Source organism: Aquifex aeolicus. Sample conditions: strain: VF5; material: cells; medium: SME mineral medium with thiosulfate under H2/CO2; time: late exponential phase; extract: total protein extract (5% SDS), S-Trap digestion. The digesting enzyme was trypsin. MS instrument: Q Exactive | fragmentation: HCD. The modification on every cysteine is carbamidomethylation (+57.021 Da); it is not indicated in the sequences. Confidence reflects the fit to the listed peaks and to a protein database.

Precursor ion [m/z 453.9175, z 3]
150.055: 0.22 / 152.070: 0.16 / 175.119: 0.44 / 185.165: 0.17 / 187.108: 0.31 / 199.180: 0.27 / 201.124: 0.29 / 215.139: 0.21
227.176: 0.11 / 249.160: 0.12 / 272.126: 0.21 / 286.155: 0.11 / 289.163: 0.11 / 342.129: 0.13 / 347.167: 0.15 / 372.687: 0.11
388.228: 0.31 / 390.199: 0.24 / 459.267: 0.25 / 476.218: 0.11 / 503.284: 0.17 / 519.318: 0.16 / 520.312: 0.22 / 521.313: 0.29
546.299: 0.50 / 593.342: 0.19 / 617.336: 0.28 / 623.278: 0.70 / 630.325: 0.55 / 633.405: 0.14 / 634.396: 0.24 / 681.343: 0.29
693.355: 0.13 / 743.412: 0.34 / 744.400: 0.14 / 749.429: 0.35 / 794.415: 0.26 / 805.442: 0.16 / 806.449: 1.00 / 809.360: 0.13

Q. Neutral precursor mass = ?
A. (m/z − 1.00728) × 3 = 1358.731 Da.

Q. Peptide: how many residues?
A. 13 residues long.

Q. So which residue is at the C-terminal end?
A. Arginine, i.e. R.

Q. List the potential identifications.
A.
  KPFGEALASAVNR - 99%

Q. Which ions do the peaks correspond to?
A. 175.119 [y1] | 289.163 [y2] | 388.228 [y3] | 459.267 [y4] | 546.299 [y5] | 617.336 [y6] | 630.325 [b6] | 743.412 [b7]

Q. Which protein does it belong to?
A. Putative zinc metalloprotease aq_1964 (aq_1964, O67776), residues 298 to 310.

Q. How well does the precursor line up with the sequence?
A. The theoretical m/z is 453.9175, which gives an error of 0.0 ppm.